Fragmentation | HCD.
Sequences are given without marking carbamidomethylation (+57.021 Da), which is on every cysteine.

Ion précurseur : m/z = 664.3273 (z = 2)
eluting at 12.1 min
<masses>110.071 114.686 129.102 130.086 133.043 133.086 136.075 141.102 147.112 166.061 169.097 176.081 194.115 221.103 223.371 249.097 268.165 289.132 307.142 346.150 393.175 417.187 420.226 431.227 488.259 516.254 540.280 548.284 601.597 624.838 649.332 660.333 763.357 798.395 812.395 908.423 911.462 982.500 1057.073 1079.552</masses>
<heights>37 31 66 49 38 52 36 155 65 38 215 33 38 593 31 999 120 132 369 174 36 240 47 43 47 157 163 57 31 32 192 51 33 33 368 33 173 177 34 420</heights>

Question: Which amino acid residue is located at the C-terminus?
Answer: It is lysine (K).

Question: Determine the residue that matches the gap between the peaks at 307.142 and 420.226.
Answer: The gap comes to 113.084. The residue that fits is leucine or isoleucine (L/I), residue mass 113.084.

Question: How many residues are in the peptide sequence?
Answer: Residues: 11.

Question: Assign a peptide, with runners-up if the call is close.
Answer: (-17.03)-QHPAVYTQICK (99%)

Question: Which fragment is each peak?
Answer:
110.071 Imm-H
129.102 y1-H2O
130.086 y1-NH3
133.043 Imm-C(cam)
136.075 Imm-Y
141.102 internal PA-CO
147.112 y1
169.097 internal PA
221.103 a2
249.097 b2
268.165 internal PAV
289.132 y2-H2O
307.142 y2
346.150 b3
393.175 internal YTQ
417.187 b4
420.226 y3
431.227 internal PAVY
488.259 a5
516.254 b5
540.280 y9++
548.284 y4
649.332 y5
660.333 internal PAVYTQ
812.395 y6
908.423 b8
911.462 y7
982.500 y8
1079.552 y9